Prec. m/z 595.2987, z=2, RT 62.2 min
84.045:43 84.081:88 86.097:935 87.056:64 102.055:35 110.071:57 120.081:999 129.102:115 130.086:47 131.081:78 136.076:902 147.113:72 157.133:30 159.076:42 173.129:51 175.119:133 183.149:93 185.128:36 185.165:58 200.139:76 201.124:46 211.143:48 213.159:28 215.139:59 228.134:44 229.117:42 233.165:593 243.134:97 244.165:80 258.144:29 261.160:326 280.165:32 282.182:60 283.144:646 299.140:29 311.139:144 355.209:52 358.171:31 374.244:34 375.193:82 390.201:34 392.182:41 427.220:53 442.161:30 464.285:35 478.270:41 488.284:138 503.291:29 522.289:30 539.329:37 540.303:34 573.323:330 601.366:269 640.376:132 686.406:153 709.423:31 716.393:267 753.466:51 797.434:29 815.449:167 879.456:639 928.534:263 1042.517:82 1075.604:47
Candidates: {"FYYDLLAER": 0.99}
PTMs: none | Precursor mass error: +1.1 ppm | Share of listed intensity explained: 58% | Backbone bonds with an ion: 6 of 8 | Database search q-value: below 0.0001 | Residues whose order the peaks leave open: L6-E8
Assignments:
120.081 → Imm-F
86.097 → Imm-L/I
136.076 → Imm-Y
283.144 → a2
879.456 → y7
601.366 → y5
716.393 → y6
311.139 → b2
488.284 → y4
175.119 → y1
1042.517 → y8
201.124 → internal DL-CO
84.045 → Imm-E-H2O
229.117 → internal DL
392.182 → internal YDL
185.128 → internal LA
102.055 → Imm-E
358.171 → y3-NH3
157.133 → internal LA-CO
442.161 → internal YYD
Probable second peptide in the scan: IFLELPTVEK [z=2] - y1 147.113, b2 261.160, b3 374.244, y5 573.323, y6 686.406, y7 815.449, y8 928.534, y9 1075.604

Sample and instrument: This sample is of Maribacter sp. MAR_2009_72 origin. The sample: strain: MAR_2009_72 (DSM 29384); material: cells; medium: HaHa_100V with 0.3 g/L casamino acids; treatment: galactose; dose: 2 g/L; time: harvest at OD600 0.25. The digest was prepared with trypsin. Recorded with HCD fragmentation (instrument: Q Exactive HF).